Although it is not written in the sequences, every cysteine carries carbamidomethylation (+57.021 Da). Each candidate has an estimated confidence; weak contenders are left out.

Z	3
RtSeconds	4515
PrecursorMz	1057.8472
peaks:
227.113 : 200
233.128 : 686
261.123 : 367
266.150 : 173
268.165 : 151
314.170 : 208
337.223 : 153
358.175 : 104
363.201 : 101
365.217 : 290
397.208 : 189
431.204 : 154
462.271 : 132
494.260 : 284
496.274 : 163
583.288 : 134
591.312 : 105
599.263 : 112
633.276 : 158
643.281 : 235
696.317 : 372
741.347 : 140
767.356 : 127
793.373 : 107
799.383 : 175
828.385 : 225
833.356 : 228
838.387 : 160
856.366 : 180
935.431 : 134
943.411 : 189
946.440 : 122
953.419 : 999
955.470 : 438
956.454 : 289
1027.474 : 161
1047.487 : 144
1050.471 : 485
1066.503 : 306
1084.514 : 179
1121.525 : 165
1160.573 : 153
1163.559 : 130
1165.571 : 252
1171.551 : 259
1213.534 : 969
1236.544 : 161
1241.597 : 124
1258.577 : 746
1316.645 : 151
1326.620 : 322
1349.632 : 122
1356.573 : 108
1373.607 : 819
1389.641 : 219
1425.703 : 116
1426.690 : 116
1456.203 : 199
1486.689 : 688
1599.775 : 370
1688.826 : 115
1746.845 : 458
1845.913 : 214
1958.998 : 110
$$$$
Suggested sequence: YPPPAVESDAADIVFLIDSSEGVRPDGFAH, 99%
Mods: none
Formula: C143H211N35O47
Theoretical neutral mass: 3170.5197 Da
Error: +0.0 ppm
Matched intensity: 61%
Backbone bonds with an ion: 17 of 29
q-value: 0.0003
Organism: Homo sapiens
Observed mass: 3170.520 Da
Cleavage: one end was not made by the enzyme
Residues whose order the peaks leave open: Y1-P2, P4-A10, A11-D12, G22-V23, P25-D26, G27-F28, A29-H30
What each peak is: 1213.53 is b12, 1373.61 is y13, 1258.58 is y12, 1486.69 is y14, 233.13 is a2, 1746.85 is y16, 955.47 is y9, 1599.78 is y15, 261.12 is b2, 1326.62 is b13, 1066.50 is y10-H2O, 365.22 is int(PPAV), 494.26 is int(PPAVE), 1171.55 is y11, 643.28 is y6, 1845.91 is y17, 227.11 is y2, 1456.20 is y28^2, 397.21 is int(PAVE), 1084.51 is y10, 799.38 is y7, 266.15 is int(PPA), 1027.47 is b10, 431.20 is y4, 268.17 is int(PAV), 462.27 is int(PPPAV), 1425.70 is b14, 599.26 is int(PAVESD), 1959.00 is y18, 1356.57 is y13-NH3, 591.31 is int(PPPAVE), 358.18 is b3, 363.20 is int(PPPA)

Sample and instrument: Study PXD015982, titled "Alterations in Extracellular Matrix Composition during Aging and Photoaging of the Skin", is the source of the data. The sample is from Homo sapiens. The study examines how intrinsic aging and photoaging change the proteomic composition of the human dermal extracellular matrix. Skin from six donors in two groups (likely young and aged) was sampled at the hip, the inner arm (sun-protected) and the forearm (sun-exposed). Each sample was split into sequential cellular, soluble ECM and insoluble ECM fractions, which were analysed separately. The sample: material: skin, forearm (sun-exposed). Digestion of the proteins employed trypsin. The instrument was LTQ Orbitrap Velos.